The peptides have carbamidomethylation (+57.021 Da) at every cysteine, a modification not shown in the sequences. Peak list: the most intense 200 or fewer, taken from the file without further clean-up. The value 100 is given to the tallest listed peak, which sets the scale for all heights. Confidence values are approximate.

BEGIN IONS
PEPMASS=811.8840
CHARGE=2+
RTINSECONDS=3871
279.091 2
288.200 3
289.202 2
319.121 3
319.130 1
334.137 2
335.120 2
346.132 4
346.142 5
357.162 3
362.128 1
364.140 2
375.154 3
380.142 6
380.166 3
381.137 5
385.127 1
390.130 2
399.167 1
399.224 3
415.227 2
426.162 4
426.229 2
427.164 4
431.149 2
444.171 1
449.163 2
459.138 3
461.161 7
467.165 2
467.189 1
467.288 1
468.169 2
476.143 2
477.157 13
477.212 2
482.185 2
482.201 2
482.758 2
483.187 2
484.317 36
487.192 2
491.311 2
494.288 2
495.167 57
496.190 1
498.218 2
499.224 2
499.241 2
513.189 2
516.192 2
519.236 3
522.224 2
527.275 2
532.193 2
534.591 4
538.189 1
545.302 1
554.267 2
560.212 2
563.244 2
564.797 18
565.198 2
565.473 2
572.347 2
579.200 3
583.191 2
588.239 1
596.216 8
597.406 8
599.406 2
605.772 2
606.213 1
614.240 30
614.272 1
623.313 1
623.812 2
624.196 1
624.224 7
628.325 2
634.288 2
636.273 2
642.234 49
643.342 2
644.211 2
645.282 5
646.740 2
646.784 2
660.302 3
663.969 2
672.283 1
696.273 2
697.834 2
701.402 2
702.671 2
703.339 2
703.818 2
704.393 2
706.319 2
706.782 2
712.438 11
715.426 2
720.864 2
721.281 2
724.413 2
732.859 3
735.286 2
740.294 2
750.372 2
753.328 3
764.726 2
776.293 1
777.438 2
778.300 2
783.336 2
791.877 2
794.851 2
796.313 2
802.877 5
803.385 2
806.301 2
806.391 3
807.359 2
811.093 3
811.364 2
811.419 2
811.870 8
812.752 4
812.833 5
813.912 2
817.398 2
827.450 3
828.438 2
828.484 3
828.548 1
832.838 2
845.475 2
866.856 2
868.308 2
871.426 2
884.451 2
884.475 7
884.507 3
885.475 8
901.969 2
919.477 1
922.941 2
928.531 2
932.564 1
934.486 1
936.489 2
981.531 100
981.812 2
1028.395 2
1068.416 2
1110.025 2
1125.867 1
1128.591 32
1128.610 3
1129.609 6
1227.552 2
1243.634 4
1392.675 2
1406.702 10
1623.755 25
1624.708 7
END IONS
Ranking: {"SEYDFPGDDIPVIR": "almost certain, 99%"}
Elemental formula: C73H107N17O25
Calculated mass: 1621.7624 Da
Precursor mass error: -5.5 ppm
Intensity explained: 52%
Backbone bonds with an ion: 10 of 13
Measured neutral mass: 1621.753 Da
Residues the ladder does not order: S1-E2, P11-V12, I13-R14
Peaks accounted for: 288.20 is y2 | 484.32 is y4 | 597.41 is y5 | 712.44 is y6 | 827.45 is y7 | 884.48 is y8 | 981.53 is y9 | 1128.61 is y10 | 564.80 is y10++ | 1243.63 is y11 | 1406.70 is y12 | 380.14 is b3 | 495.17 is b4 | 642.23 is b5 | 796.31 is b7 | 467.29 is y4-NH3 | 482.76 is y9-NH3++ | 362.13 is b3-H2O | 477.16 is b4-H2O | 624.22 is b5-H2O | 721.28 is b6-H2O | 778.30 is b7-H2O | 614.24 is a5 | 802.88 is precursor-H2O++ | 426.16 is int. YDF | 498.22 is int. PGDDI | 803.39 is precursor-H2O++ iso1 | 885.48 is y8 iso1

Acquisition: The enzyme used for digestion was trypsin.